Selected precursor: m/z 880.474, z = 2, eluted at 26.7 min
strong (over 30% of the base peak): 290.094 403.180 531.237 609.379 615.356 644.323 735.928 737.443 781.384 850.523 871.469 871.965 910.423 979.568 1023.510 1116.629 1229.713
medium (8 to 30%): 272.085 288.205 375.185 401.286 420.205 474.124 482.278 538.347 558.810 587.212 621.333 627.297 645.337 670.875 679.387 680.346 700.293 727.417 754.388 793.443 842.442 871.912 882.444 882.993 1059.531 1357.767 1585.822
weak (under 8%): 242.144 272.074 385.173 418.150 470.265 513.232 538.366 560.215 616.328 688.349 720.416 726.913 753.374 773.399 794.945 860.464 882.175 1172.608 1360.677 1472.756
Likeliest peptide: SSDLQLHELQAHLLR - 0.99
Chemical formula: C76H126N24O24; Share of listed intensity explained: 82%; Cleavages seen: 13 of 14; Protein match: Polyunsaturated fatty acid lipoxygenase ALOX15 (Alox15, P39654); Residues: 350-364; Measured neutral mass: 1758.933 Da; Residues whose order the peaks leave open: none
Matched peaks: 1116.629 y9, 979.568 y8, 850.523 y7, 871.965 prec-NH3²⁺, 609.379 y5, 781.384 b7, 644.323 b6, 1229.713 y10, 735.928 y12²⁺, 910.423 b8, 737.443 y6, 531.237 b5, 871.469 prec-H2O²⁺, 290.094 b3, 403.180 b4, 615.356 y10²⁺, 1023.510 b9, 401.286 y3, 1357.767 y11, 375.185 a4, 538.347 y4, 679.387 y11²⁺, 627.297 b6-NH3, 670.875 y11-NH3²⁺, 558.810 y9²⁺, 272.085 b3-H2O, 288.205 y2, 680.346 b12²⁺, 1585.822 b14, 793.443 y13²⁺, 727.417 y12-NH3²⁺, 385.173 b4-H2O, 726.913 y12-H2O²⁺, 513.232 b5-H2O, 720.416 y6-NH3, 1472.756 b13, 616.328 a6

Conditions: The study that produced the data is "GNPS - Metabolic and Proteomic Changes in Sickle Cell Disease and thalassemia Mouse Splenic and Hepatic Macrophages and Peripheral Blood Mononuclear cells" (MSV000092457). The sample under study is from Mus musculus. The digestion used trypsin. Instrument of acquisition: timsTOF Pro 2.